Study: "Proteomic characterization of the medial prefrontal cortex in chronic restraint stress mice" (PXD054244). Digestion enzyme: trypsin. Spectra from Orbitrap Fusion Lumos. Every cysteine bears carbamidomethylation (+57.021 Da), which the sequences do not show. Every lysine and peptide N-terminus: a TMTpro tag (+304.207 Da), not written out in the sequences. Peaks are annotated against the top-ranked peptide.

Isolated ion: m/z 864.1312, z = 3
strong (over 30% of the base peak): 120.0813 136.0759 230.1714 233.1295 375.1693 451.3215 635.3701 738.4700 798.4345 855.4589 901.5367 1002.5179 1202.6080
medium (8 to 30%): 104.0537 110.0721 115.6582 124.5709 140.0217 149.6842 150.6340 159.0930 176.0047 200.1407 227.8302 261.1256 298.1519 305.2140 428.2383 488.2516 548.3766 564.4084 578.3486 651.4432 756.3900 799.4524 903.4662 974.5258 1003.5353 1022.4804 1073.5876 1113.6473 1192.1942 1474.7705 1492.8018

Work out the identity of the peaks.
451.32 is y1 | 564.41 is y2 | 651.44 is y3 | 738.47 is y4 | 901.54 is y5 | 578.35 is b3 | 635.37 is b4 | 798.43 is b5 | 855.46 is b6 | 1002.52 is b7 | 1202.61 is b9 | 974.53 is a7 | 233.13 is internal PY-CO | 261.13 is internal PY | 375.17 is internal PYN | 488.25 is internal PYNL | 120.08 is immonium F | 136.08 is immonium Y | 305.21 is whole tag

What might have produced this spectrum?
TATGYGFAEPYNLYSSLK 0.99

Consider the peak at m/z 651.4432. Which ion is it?
The signal at m/z 651.4432 is annotated y3: the last 3 residues (SLK), charge 1+.

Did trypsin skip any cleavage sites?
Count: 0.

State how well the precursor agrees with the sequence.
We calculate m/z 864.1277, so the error is +4.1 ppm.

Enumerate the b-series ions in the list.
b3, b4, b5, b6, b7 and b9.